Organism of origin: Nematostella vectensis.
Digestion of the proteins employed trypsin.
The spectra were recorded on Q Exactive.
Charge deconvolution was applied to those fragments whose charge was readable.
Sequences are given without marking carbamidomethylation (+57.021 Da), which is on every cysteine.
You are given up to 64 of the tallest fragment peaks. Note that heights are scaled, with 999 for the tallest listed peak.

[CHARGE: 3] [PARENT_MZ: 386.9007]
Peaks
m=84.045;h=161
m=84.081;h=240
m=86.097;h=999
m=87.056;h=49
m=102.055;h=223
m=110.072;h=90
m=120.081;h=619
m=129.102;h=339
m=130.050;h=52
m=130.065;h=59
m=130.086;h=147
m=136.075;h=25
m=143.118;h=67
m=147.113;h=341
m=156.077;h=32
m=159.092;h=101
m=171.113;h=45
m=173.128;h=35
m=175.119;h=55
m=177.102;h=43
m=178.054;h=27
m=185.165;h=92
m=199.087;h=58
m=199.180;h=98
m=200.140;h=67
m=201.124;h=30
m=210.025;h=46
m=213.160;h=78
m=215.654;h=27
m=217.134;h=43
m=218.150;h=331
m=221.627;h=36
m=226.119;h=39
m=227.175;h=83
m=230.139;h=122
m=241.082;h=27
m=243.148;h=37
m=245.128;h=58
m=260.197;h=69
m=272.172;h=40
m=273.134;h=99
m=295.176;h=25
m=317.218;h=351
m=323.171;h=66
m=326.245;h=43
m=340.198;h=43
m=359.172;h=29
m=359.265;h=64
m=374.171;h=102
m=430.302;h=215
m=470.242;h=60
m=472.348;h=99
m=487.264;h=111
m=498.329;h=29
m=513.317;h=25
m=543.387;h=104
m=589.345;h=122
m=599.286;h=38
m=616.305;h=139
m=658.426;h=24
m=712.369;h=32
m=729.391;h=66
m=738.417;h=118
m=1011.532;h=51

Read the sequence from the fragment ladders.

Precursor record: m/z 386.9007 | charge 3+ | neutral mass 1157.680 Da.

Reading from the C-terminal end, the y series starts at water plus a proton (19.018):
y1 147.113: +128.095 = K
y2 218.150: +71.037 = A
y3 317.218: +99.068 = V
y4 430.302: +113.084 = L/I
y5 543.387: +113.085 = L/I
Delta mass, final y ion to intact peptide (MH+): 615.30 = a gap of unknown composition

b ions in order from the N-terminus, measured from a proton (1.007):
b2 243.148: +242.141 = maybe E + L/I, or K + N; order not shown
b3 340.198: +97.050 = P
b4 487.264: +147.066 = F
b5 616.305: +129.041 = E
b6 729.391: +113.086 = L/I

Reading, N- to C-terminus: [242.141 Da]PFELLVAK (unresolved stretches are given as masses). Each L may be isoleucine.

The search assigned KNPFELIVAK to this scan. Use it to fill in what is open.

Gap 242.141 -> KN (242.138)
Calculated mass 1157.681 Da; observed 1157.680 Da.

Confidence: confident
Interpreted peaks:
m/z 84.045: E-H2O immonium
m/z 84.081: K-NH3 immonium
m/z 86.097: L/I immonium
m/z 87.056: N immonium
m/z 102.055: E immonium
m/z 120.081: F immonium
m/z 129.102: y_1-H2O+
m/z 130.086: y_1-NH3+
m/z 143.118: int VA-CO
m/z 147.113: y_1+
m/z 171.113: int VA
m/z 185.165: int IV-CO
m/z 199.180: int LI-CO
m/z 200.140: y_2-H2O+
m/z 201.124: y_2-NH3+
m/z 213.160: int IV
m/z 215.654: y_4++
m/z 217.134: int PF-CO
m/z 218.150: y_2+
m/z 226.119: b_2-NH3+
m/z 227.175: int LI
m/z 243.148: b_2+
m/z 245.128: int PF
m/z 317.218: y_3+
m/z 323.171: b_3-NH3+
m/z 326.245: int LIV
m/z 340.198: b_3+
m/z 359.172: int NPF
m/z 374.171: int PFE
m/z 430.302: y_4+
m/z 470.242: b_4-NH3+
m/z 487.264: b_4+
m/z 543.387: y_5+
m/z 599.286: b_5-NH3+
m/z 616.305: b_5+
m/z 712.369: b_6-NH3+
m/z 729.391: b_6+